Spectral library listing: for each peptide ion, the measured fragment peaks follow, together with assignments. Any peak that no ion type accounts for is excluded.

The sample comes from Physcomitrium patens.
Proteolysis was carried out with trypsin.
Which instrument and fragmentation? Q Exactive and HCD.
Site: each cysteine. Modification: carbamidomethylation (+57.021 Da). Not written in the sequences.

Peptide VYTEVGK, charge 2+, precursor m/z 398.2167
129.1025	59	y1-H2O
130.0867	23	y1-NH3
136.0758	100	immonium Y
147.1128	21	y1
204.1361	35	y2
235.1425	42	a2
303.2028	33	y3
432.2453	9	y4
533.2927	44	y5
696.3537	33	y6
Match confidence: 0.99